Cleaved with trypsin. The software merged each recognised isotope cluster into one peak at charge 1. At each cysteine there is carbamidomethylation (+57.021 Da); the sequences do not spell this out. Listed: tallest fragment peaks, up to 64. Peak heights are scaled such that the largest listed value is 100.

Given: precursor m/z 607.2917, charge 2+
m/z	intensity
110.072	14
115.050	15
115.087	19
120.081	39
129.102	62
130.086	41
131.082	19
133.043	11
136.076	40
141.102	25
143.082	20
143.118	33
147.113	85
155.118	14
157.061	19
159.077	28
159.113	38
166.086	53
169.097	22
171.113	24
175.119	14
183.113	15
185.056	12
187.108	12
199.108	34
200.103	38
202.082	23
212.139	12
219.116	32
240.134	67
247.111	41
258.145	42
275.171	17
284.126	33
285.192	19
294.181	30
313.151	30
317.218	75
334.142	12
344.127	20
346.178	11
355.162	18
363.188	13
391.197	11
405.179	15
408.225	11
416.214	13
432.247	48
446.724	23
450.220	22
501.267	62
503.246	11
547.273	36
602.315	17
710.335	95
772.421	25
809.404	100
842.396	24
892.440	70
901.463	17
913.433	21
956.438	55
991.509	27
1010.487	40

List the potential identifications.
ASVM(ox)VYDDGLK
Assignment confidence: 99%
Alternative assignments: none close

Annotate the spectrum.
129.102 -> y1-H2O; 130.086 -> y1-NH3; 131.082 -> a2; 136.076 -> imm(Y); 147.113 -> y1; 159.077 -> b2; 240.134 -> b3-H2O; 258.145 -> b3; 317.218 -> y3; 334.142 -> int(SVM(ox)); 346.178 -> int(VM(ox)V); 405.179 -> b4; 432.247 -> y4; 547.273 -> y5; 710.335 -> y6; 809.404 -> y7; 892.440 -> y8-CH4SO; 956.438 -> y8; 991.509 -> y9-CH4SO

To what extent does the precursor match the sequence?
The error is -0.7 ppm relative to the theoretical m/z of 607.2921.

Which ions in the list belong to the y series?
y1, y3, y4, y5, y6, y7 and y8.